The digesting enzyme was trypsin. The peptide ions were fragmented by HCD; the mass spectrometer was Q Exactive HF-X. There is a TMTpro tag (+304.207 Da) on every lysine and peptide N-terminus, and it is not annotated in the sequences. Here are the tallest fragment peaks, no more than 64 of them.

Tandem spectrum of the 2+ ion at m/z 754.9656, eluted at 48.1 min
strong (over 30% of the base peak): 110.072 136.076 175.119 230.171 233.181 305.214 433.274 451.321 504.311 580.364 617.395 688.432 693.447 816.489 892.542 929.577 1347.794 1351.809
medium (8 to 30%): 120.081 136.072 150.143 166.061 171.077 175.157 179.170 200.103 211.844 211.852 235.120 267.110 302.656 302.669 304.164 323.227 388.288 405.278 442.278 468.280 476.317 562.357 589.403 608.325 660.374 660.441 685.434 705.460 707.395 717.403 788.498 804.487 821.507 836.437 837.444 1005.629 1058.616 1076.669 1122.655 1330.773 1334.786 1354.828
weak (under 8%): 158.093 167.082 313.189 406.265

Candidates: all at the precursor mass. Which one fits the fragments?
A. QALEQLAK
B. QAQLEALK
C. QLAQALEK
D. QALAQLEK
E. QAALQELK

Choice D, QALAQLEK. Totals of matched b and y ions: 8 for A, 6 for B, 10 for C, 14 for D and 10 for E.

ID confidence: 0.90
Peaks accounted for:
- 451.321: y1
- 580.364: y2
- 693.447: y3
- 821.507: y4
- 892.542: y5
- 1005.629: y6
- 1076.669: y7
- 433.274: b1
- 504.311: b2
- 617.395: b3
- 688.432: b4
- 816.489: b5
- 929.577: b6
- 1058.616: b7
- 562.357: y2-H2O
- 804.487: y4-NH3
- 405.278: a1
- 476.317: a2
- 589.403: a3
- 660.441: a4
- 788.498: a5
- 200.103: AQ internal
- 313.189: LAQ internal
- 305.214: tag ion